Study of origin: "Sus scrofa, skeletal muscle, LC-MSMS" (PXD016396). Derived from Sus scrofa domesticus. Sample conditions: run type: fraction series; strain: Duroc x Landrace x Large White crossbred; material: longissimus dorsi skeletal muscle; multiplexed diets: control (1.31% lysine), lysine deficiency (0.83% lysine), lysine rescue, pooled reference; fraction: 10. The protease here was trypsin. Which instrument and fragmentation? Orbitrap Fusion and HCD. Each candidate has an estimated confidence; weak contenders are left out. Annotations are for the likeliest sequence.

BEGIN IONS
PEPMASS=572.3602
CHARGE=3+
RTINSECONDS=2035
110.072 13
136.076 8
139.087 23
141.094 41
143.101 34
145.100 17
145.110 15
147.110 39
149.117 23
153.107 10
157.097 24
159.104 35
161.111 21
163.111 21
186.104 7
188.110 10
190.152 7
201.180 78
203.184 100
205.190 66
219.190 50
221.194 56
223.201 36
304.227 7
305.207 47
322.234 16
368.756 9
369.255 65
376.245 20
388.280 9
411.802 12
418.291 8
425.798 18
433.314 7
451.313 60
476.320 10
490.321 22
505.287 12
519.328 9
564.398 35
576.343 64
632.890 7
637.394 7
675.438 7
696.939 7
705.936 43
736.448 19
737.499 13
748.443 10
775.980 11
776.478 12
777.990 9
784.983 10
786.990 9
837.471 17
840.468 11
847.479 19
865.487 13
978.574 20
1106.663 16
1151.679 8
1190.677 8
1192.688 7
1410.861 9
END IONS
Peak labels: 451.313: y1 +K(itraq8), 564.398: y2 +L, 736.448: y4 +GD, 865.487: y5 +E, 978.574: y6 +L, 737.499: b1 +(itraq8)-K(itraq8), 369.255: b1++, 425.798: b2++ +L, 490.321: b3++ +E, 1151.679: b5 +GD, 576.343: b5++, 632.890: b6++ +L, 847.479: y5-H2O
ID: (itraq8)-K(itraq8)LEGDLK(itraq8)
Reliability: 30%
Close rivals: (itraq8)-K(itraq8)LEGDIK(itraq8) 30%; (itraq8)-K(itraq8)IEGDLK(itraq8) 30%
The I/L forms fit the peaks equally well.
Precursor neutral mass: 1714.059 Da